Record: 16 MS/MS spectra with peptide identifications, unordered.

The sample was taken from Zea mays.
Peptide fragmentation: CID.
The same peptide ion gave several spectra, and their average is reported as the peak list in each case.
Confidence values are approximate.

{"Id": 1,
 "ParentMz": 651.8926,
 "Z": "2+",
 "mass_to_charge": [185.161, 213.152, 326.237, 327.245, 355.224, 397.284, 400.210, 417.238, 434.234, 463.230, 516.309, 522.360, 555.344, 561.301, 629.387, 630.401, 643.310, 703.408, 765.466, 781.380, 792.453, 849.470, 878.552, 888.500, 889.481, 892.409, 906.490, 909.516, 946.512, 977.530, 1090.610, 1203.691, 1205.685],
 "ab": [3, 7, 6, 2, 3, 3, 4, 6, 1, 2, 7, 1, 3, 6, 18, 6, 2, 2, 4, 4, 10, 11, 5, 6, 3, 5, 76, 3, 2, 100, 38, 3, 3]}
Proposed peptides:
1) VLIAGGYLVLER (very high, 99%)
Stretches of unproven order: L10-R12
Fragment annotation: [(417.24, "y3"), (516.31, "y4"), (629.39, "y5"), (792.45, "y6"), (849.47, "y7"), (906.49, "y8"), (977.53, "y9"), (1090.61, "y10"), (1203.69, "y11"), (213.15, "b2"), (326.24, "b3"), (400.21, "y3-NH3"), (889.48, "y8-NH3"), (185.16, "a2"), (355.22, "int LIAG"), (327.25, "b3 isotope"), (630.40, "y5 isotope")]

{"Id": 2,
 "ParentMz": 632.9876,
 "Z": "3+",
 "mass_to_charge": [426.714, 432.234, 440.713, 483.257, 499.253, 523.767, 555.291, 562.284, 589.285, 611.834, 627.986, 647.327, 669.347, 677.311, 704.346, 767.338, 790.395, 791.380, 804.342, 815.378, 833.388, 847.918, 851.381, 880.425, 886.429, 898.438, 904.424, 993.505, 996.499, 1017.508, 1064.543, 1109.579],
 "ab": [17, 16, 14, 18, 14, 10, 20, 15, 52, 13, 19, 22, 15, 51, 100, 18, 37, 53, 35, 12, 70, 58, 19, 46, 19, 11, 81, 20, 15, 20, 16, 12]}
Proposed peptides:
1) TTIGPHC[Carbamidomethyl]ILAEGSQLGDK (very high, 99%)
Stretches of unproven order: G4-C7, S13-Q14, L15-K18
Fragment annotation: [(432.23, "y4"), (647.33, "y6"), (704.35, "y7"), (833.39, "y8"), (904.42, "y9"), (1017.51, "y10"), (791.38, "y15²⁺"), (847.92, "y16²⁺"), (898.44, "y17²⁺"), (767.34, "b7"), (880.43, "b8"), (440.71, "b8²⁺"), (993.51, "b9"), (1064.54, "b10"), (815.38, "y8-H2O"), (523.77, "b10-H2O²⁺")]

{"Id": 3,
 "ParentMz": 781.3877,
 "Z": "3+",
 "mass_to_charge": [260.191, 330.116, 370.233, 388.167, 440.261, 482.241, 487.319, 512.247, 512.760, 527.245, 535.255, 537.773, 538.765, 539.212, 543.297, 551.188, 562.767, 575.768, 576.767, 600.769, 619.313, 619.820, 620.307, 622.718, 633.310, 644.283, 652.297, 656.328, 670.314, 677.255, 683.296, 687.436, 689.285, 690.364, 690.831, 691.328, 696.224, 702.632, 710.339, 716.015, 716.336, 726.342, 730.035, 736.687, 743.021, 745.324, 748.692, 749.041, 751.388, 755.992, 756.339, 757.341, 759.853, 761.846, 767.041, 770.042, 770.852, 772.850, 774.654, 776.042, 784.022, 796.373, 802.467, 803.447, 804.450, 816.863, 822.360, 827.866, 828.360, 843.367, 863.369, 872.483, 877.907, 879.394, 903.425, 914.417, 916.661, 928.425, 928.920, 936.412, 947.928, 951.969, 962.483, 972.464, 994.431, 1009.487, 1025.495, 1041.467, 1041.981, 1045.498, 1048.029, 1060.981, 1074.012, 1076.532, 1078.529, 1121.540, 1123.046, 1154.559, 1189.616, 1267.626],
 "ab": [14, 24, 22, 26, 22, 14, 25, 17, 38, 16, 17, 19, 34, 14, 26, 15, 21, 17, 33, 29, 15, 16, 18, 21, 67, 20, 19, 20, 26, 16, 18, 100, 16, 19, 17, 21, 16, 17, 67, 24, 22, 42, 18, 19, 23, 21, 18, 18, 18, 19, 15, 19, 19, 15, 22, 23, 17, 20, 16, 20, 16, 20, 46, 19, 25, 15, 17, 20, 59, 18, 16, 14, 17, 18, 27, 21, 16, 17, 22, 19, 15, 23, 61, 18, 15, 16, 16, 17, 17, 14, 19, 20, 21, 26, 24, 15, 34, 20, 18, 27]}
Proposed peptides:
1) VPHFHYLEEIN[Deamidated]C[Carbamidomethyl]DSLVQLK (high, 90%)
Stretches of unproven order: V1-P2, F4-E8, S14-L15, V16-Q17, L18-K19
Fragment annotation: [(260.19, "y2"), (487.32, "y4"), (687.44, "y6"), (802.47, "y7"), (962.48, "y8"), (670.31, "y16³⁺"), (716.02, "y17³⁺"), (512.25, "b8²⁺"), (576.77, "b9²⁺"), (633.31, "b10²⁺"), (690.83, "b11²⁺"), (770.85, "b12²⁺"), (828.36, "b13²⁺"), (928.43, "b15²⁺"), (1041.98, "b17²⁺"), (716.34, "y12-NH3²⁺"), (772.85, "y13-NH3²⁺"), (761.85, "b12-H2O²⁺"), (863.37, "b14-NH3²⁺"), (691.33, "b11²⁺ isotope"), (928.92, "b15²⁺ isotope")]

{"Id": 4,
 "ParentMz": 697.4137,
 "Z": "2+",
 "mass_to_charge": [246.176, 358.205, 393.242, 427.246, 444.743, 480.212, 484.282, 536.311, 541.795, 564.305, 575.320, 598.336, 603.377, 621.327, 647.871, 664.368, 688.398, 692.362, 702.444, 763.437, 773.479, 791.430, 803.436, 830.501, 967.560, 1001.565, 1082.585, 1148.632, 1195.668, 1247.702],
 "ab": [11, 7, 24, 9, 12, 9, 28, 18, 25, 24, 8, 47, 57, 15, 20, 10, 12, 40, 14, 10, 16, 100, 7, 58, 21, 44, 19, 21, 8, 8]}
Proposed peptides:
1) VVIDHGAVPIFVK (very high, 99%)
Stretches of unproven order: none
Fragment annotation: [(246.18, "y2"), (393.24, "y3"), (603.38, "y5"), (702.44, "y6"), (773.48, "y7"), (830.50, "y8"), (967.56, "y9"), (484.28, "y9²⁺"), (1082.59, "y10"), (541.80, "y10²⁺"), (1195.67, "y11"), (598.34, "y11²⁺"), (647.87, "y12²⁺"), (427.25, "b4"), (564.31, "b5"), (621.33, "b6"), (692.36, "b7"), (791.43, "b8"), (444.74, "b9²⁺"), (1001.57, "b10"), (1148.63, "b11"), (1247.70, "b12"), (536.31, "a5"), (664.37, "a7"), (763.44, "a8"), (688.40, "parent-H2O²⁺"), (358.21, "int PIF")]

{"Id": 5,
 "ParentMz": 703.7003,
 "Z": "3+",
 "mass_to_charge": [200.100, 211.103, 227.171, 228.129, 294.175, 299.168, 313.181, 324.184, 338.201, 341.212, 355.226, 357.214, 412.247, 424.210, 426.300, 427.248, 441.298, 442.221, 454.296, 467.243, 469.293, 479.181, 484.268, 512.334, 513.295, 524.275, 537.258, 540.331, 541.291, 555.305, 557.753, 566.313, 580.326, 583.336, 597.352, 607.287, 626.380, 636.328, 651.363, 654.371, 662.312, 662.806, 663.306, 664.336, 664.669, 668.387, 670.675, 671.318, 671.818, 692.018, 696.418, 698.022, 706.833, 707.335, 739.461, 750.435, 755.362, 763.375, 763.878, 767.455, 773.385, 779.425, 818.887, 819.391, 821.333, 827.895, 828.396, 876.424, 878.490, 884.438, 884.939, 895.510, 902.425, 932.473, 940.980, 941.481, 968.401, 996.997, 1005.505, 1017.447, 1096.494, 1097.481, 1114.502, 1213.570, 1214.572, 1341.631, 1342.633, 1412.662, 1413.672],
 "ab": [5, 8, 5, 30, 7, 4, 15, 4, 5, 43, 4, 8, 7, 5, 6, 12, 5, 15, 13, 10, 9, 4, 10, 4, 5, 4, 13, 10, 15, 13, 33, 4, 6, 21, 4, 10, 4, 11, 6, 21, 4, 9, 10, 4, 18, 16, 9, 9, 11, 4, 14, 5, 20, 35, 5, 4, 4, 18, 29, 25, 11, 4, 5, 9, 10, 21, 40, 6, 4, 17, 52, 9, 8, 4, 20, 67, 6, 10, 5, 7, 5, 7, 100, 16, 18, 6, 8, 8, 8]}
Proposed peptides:
1) VQLLEIAQ[Deamidated]VPDEHVNEFK (very high, 99%)
Stretches of unproven order: N15-E16, F17-K18
Fragment annotation: [(294.18, "y2"), (537.26, "y4"), (636.33, "y5"), (773.39, "y6"), (902.43, "y7"), (1017.45, "y8"), (1114.50, "y9"), (557.75, "y9²⁺"), (1213.57, "y10"), (607.29, "y10²⁺"), (1342.63, "y11"), (671.82, "y11²⁺"), (1413.67, "y12"), (707.34, "y12²⁺"), (763.88, "y13²⁺"), (828.40, "y14²⁺"), (884.94, "y15²⁺"), (941.48, "y16²⁺"), (1005.51, "y17²⁺"), (670.68, "y17³⁺"), (228.13, "b2"), (341.21, "b3"), (454.30, "b4"), (583.34, "b5"), (696.42, "b6"), (767.46, "b7"), (755.36, "y6-H2O"), (884.44, "y7-H2O"), (1096.49, "y9-H2O"), (1097.48, "y9-NH3"), (662.81, "y11-H2O²⁺"), (663.31, "y11-NH3²⁺"), (819.39, "y14-H2O²⁺"), (876.42, "y15-NH3²⁺"), (932.47, "y16-H2O²⁺"), (997.00, "y17-NH3²⁺"), (211.10, "b2-NH3"), (324.18, "b3-NH3"), (566.31, "b5-NH3"), (750.44, "b7-NH3"), (878.49, "b8-H2O"), (426.30, "a4"), (739.46, "a7"), (698.02, "parent-NH3³⁺"), (227.17, "int LL"), (355.23, "int QLL"), (427.25, "int LEIA"), (469.29, "int LLEI"), (479.18, "int PDEH"), (484.27, "int QLLE"), (1214.57, "y10 isotope")]

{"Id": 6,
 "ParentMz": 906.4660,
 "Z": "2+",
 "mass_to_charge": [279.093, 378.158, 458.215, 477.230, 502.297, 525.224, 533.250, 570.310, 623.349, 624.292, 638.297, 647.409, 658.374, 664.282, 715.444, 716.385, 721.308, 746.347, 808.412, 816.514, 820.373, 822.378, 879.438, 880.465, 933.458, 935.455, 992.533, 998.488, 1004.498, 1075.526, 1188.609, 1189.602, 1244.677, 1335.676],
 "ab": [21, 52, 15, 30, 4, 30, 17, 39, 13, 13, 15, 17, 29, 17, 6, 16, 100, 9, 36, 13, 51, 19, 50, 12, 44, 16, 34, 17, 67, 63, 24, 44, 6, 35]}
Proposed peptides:
1) YDVVFLAALVGMAAEDK (very high, 99%)
Stretches of unproven order: Y1-D2, A13-K17
Fragment annotation: [(533.25, "y5"), (664.28, "y6"), (721.31, "y7"), (820.37, "y8"), (933.46, "y9"), (1004.50, "y10"), (1075.53, "y11"), (1188.61, "y12"), (1335.68, "y13"), (279.09, "b2"), (378.16, "b3"), (477.23, "b4"), (624.29, "b5"), (808.41, "b7"), (879.44, "b8"), (992.53, "b9")]

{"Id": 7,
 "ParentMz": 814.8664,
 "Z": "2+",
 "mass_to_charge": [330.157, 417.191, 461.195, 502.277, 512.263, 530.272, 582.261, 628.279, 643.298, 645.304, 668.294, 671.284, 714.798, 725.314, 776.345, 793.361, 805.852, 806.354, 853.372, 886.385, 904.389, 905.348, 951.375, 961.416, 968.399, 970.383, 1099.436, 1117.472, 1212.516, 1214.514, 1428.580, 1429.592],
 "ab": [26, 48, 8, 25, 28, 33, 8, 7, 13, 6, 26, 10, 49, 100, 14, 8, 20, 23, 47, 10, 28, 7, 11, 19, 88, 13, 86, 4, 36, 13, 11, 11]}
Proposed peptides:
1) TVSELMDQGSSSTMR (very high, 99%)
Stretches of unproven order: T1-V2, S10-R15
Fragment annotation: [(668.29, "y6"), (725.31, "y7"), (853.37, "y8"), (968.40, "y9"), (1099.44, "y10"), (1212.52, "y11"), (671.28, "y12²⁺"), (1428.58, "y13"), (714.80, "y13²⁺"), (417.19, "b4"), (530.27, "b5"), (776.35, "b7"), (904.39, "b8"), (961.42, "b9"), (951.38, "y9-NH3"), (512.26, "b5-H2O"), (643.30, "b6-H2O"), (886.39, "b8-H2O"), (1117.47, "b11-H2O"), (502.28, "a5"), (805.85, "parent-H2O²⁺"), (330.16, "int SEL"), (461.20, "int SELM"), (806.35, "parent-H2O²⁺ isotope"), (1429.59, "y13 isotope")]

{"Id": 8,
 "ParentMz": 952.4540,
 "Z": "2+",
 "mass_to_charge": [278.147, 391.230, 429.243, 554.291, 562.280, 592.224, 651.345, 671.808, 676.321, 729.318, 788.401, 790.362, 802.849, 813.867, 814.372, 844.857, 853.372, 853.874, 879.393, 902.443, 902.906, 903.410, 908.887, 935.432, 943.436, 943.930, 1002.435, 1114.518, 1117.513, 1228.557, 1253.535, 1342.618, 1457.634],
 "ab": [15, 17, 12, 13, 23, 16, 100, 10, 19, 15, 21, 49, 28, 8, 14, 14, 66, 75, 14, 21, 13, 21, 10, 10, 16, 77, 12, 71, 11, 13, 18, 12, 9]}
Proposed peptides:
1) VVTFDNNPDNHPYLMK (very high, 99%)
Stretches of unproven order: P8-D9
Fragment annotation: [(278.15, "y2"), (391.23, "y3"), (554.29, "y4"), (651.35, "y5"), (788.40, "y6"), (902.44, "y7"), (1114.52, "y9"), (1228.56, "y10"), (1342.62, "y11"), (671.81, "y11²⁺"), (1457.63, "y12"), (729.32, "y12²⁺"), (802.85, "y13²⁺"), (853.37, "y14²⁺"), (902.91, "y15²⁺"), (562.28, "b5"), (676.32, "b6"), (790.36, "b7"), (1002.44, "b9"), (1253.54, "b11"), (813.87, "b14²⁺"), (879.39, "b15²⁺"), (844.86, "y14-NH3²⁺"), (429.24, "b4-H2O"), (943.44, "parent-H2O²⁺"), (943.93, "parent-NH3²⁺"), (814.37, "b14²⁺ isotope"), (853.87, "y14²⁺ isotope"), (903.41, "y15²⁺ isotope")]

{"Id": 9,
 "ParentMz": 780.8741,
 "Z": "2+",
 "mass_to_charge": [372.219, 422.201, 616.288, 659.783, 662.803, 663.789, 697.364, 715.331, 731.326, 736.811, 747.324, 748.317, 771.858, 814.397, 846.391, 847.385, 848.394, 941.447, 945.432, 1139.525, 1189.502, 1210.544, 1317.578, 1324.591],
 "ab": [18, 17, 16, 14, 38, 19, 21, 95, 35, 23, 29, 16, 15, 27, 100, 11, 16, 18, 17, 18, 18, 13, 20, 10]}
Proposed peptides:
1) VHNAGHMVPMDQPK (very high, 99%)
Stretches of unproven order: G5-H6, P9-D11, P13-K14
Fragment annotation: [(372.22, "y3"), (715.33, "y6"), (814.40, "y7"), (945.43, "y8"), (1139.53, "y10"), (1210.54, "y11"), (1324.59, "y12"), (662.80, "y12²⁺"), (731.33, "y13²⁺"), (422.20, "b4"), (616.29, "b6"), (747.32, "b7"), (846.39, "b8"), (1189.50, "b11"), (1317.58, "b12"), (771.86, "parent-H2O²⁺"), (748.32, "b7 isotope"), (847.39, "b8 isotope")]

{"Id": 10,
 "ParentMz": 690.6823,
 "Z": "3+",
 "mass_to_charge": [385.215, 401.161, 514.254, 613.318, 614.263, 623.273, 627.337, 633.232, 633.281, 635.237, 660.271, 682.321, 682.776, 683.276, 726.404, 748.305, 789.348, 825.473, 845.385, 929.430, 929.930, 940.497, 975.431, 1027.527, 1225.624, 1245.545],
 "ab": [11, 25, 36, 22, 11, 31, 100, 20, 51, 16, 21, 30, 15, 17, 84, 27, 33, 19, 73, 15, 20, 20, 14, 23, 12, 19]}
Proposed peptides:
1) VLTC[Carbamidomethyl]HAYPTSDVVIETHK (very high, 99%)
Protein: Ferredoxin-1, chloroplastic (FDX1, P27787)
Stretches of unproven order: V1-L2, T3-A6, P8-T9, T16-K18
Fragment annotation: [(385.22, "y3"), (514.25, "y4"), (627.34, "y5"), (726.40, "y6"), (825.47, "y7"), (940.50, "y8"), (1027.53, "y9"), (1225.62, "y11"), (613.32, "y11²⁺"), (929.43, "y16²⁺"), (682.32, "b6"), (845.39, "b7"), (1245.55, "b11"), (623.27, "b11²⁺"), (614.26, "b11-H2O²⁺"), (401.16, "int PTSD"), (929.93, "y16²⁺ isotope")]

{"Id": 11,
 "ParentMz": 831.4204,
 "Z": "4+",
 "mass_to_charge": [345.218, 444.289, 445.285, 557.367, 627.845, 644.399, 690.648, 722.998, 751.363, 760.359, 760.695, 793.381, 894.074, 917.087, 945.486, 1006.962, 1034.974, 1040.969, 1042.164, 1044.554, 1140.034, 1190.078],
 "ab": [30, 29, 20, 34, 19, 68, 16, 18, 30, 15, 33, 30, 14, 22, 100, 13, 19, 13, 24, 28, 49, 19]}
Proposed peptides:
1) VVFQSTFYHMKPDGTLC[Carbamidomethyl]GPLVDDASLVGLR (high, 90%)
Stretches of unproven order: F3-G18, P19-L20, D22-A24, G28-R30
Fragment annotation: [(345.22, "y3"), (444.29, "y4"), (557.37, "y5"), (644.40, "y6"), (945.49, "y9"), (1044.55, "y10"), (627.85, "y12²⁺"), (1042.16, "y28³⁺"), (1034.97, "b18²⁺"), (1140.03, "b20²⁺"), (760.36, "b20³⁺"), (793.38, "b21³⁺"), (760.70, "b20³⁺ isotope")]

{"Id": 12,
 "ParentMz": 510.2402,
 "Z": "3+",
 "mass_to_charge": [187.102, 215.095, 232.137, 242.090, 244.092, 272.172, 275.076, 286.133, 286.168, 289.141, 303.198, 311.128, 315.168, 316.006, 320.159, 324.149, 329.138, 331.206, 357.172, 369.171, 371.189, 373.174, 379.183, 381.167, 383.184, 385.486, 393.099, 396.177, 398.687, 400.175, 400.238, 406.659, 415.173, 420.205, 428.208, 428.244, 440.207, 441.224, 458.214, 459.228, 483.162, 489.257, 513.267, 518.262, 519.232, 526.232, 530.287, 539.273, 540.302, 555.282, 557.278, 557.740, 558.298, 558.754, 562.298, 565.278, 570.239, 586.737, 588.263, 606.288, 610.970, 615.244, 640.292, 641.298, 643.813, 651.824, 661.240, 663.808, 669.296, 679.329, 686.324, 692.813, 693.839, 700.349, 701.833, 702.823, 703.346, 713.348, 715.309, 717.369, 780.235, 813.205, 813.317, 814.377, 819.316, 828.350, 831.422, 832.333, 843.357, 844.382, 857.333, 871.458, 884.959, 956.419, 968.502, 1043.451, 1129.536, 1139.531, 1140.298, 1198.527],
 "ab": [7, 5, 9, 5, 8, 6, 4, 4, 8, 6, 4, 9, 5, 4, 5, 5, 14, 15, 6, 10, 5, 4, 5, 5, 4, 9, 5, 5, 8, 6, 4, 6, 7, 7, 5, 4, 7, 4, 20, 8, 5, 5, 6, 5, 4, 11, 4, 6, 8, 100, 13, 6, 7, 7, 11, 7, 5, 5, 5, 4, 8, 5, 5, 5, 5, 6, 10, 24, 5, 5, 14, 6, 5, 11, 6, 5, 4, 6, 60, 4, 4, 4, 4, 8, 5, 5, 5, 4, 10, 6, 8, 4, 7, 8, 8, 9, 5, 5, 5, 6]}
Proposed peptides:
1) VDVTAAEQC[Carbamidomethyl]PPEGR (very high, 99%)
Stretches of unproven order: V1-D2, V3-T4, P11-E12, G13-R14
Fragment annotation: [(232.14, "y2"), (458.21, "y4"), (555.28, "y5"), (715.31, "y6"), (843.36, "y7"), (1043.45, "y9"), (557.74, "y10²⁺"), (215.10, "b2"), (557.28, "b6"), (686.32, "b7"), (814.38, "b8"), (440.21, "y4-H2O"), (1198.53, "y11-NH3"), (539.27, "b6-H2O"), (956.42, "b9-H2O"), (187.10, "a2"), (286.17, "a3"), (311.13, "int AEQ-H2O"), (324.15, "int PPE"), (329.14, "int AEQ"), (381.17, "int PPEG"), (400.18, "int AAEQ")]

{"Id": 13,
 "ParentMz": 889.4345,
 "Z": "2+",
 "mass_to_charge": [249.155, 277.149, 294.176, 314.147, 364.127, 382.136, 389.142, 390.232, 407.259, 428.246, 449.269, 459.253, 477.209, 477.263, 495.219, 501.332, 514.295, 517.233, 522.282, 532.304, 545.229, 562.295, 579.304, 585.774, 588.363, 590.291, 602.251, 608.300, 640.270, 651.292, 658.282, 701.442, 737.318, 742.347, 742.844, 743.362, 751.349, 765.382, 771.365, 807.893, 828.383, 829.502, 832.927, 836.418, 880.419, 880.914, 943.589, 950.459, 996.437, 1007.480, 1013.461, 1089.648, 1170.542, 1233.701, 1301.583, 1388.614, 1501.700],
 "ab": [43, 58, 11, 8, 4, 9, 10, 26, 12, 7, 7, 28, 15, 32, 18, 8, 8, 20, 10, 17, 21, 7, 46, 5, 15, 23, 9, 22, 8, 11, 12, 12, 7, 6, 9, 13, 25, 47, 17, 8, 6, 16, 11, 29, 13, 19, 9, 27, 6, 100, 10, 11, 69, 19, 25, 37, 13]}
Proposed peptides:
1) YLLSMYGNAWGDLFK (very high, 99%)
Stretches of unproven order: F14-K15
Fragment annotation: [(294.18, "y2"), (407.26, "y3"), (522.28, "y4"), (579.30, "y5"), (765.38, "y6"), (836.42, "y7"), (950.46, "y8"), (1007.48, "y9"), (1170.54, "y10"), (585.77, "y10²⁺"), (1301.58, "y11"), (651.29, "y11²⁺"), (1388.61, "y12"), (1501.70, "y13"), (751.35, "y13²⁺"), (807.89, "y14²⁺"), (277.15, "b2"), (390.23, "b3"), (477.26, "b4"), (608.30, "b5"), (771.37, "b6"), (828.38, "b7"), (1013.46, "b9"), (742.35, "y13-H2O²⁺"), (742.84, "y13-NH3²⁺"), (459.25, "b4-H2O"), (590.29, "b5-H2O"), (996.44, "b9-NH3"), (249.16, "a2"), (449.27, "a4"), (743.36, "a6"), (880.42, "parent-H2O²⁺"), (880.91, "parent-NH3²⁺"), (364.13, "int SMY-H2O"), (382.14, "int SMY"), (495.22, "int LSMY")]

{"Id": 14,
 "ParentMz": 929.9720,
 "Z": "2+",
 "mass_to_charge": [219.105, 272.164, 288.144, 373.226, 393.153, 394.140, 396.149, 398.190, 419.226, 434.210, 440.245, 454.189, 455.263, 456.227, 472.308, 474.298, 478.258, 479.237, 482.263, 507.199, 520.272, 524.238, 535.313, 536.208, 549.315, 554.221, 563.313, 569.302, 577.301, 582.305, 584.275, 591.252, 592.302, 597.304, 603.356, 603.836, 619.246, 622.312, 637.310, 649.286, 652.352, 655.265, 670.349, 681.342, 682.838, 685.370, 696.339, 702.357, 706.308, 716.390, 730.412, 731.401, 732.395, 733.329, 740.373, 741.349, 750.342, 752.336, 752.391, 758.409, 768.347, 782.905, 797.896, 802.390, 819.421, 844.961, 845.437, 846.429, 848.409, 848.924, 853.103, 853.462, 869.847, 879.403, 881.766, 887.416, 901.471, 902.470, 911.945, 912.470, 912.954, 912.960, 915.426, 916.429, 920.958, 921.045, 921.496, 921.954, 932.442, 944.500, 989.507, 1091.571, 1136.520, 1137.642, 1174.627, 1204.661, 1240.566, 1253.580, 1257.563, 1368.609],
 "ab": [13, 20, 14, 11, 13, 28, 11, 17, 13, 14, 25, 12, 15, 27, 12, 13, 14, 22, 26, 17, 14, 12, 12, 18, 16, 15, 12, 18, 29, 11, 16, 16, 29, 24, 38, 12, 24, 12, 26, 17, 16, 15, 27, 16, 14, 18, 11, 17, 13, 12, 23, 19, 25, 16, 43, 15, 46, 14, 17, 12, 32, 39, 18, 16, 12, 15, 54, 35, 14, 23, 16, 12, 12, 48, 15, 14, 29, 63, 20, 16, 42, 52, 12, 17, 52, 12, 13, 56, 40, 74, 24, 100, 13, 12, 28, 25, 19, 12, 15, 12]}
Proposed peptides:
1) YMTGTTIFVDGAQSIVR (very high, 99%)
Stretches of unproven order: G4-T5, G11-A12, S14-R17
Fragment annotation: [(474.30, "y4"), (730.41, "y7"), (845.44, "y8"), (944.50, "y9"), (1091.57, "y10"), (1204.66, "y11"), (732.40, "y14²⁺"), (782.91, "y15²⁺"), (848.41, "y16²⁺"), (396.15, "b3"), (554.22, "b5"), (655.27, "b6"), (768.35, "b7"), (915.43, "b8"), (1257.56, "b12"), (536.21, "b5-H2O"), (750.34, "b7-H2O"), (1368.61, "b13-NH3"), (887.42, "a8"), (920.96, "parent-H2O²⁺"), (846.43, "y8 isotope"), (848.92, "y16²⁺ isotope")]

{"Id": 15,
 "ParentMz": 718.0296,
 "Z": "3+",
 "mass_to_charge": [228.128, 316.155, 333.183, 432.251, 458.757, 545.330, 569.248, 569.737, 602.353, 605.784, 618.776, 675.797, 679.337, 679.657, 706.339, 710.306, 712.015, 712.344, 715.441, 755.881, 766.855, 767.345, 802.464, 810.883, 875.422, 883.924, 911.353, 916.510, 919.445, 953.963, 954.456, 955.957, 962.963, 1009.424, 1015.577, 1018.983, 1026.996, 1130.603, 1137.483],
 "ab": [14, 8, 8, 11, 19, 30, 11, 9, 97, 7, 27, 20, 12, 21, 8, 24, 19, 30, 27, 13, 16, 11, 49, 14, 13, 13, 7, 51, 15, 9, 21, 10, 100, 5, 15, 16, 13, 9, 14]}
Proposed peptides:
1) VQSAEQHNQDVNSLGLVSAR (very high, 99%)
Stretches of unproven order: E5-Q9, A19-R20
Fragment annotation: [(333.18, "y3"), (432.25, "y4"), (545.33, "y5"), (602.35, "y6"), (715.44, "y7"), (802.46, "y8"), (916.51, "y9"), (458.76, "y9²⁺"), (1015.58, "y10"), (1130.60, "y11"), (883.92, "y16²⁺"), (919.45, "y17²⁺"), (962.96, "y18²⁺"), (1027.00, "y19²⁺"), (228.13, "b2"), (1137.48, "b10"), (569.25, "b10²⁺"), (618.78, "b11²⁺"), (675.80, "b12²⁺"), (953.96, "b18²⁺"), (316.16, "y3-NH3"), (875.42, "y16-NH3²⁺"), (954.46, "y18-NH3²⁺"), (710.31, "b13-H2O²⁺"), (766.86, "b14-H2O²⁺"), (767.35, "b14-NH3²⁺"), (712.02, "parent-H2O³⁺"), (712.34, "parent-NH3³⁺")]

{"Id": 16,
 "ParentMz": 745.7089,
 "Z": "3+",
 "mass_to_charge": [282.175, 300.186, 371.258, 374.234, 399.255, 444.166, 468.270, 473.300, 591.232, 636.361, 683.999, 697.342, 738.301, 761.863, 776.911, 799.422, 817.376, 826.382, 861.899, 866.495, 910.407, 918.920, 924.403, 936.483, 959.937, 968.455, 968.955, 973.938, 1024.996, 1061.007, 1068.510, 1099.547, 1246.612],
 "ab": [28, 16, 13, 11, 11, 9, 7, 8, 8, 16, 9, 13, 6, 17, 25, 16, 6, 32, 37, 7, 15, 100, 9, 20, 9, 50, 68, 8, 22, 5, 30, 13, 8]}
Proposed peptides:
1) VSLVNAEEFFYHYYVNLK (very high, 99%)
Stretches of unproven order: N16-K18
Fragment annotation: [(374.23, "y3"), (473.30, "y4"), (636.36, "y5"), (799.42, "y6"), (936.48, "y7"), (1099.55, "y8"), (1246.61, "y9"), (697.34, "y10²⁺"), (761.86, "y11²⁺"), (826.38, "y12²⁺"), (861.90, "y13²⁺"), (918.92, "y14²⁺"), (968.46, "y15²⁺"), (1025.00, "y16²⁺"), (1068.51, "y17²⁺"), (300.19, "b3"), (399.26, "b4"), (817.38, "y12-H2O²⁺"), (910.41, "y14-NH3²⁺"), (959.94, "y15-NH3²⁺"), (282.18, "b3-H2O"), (371.26, "a4"), (444.17, "int NAEE"), (968.96, "y15²⁺ isotope")]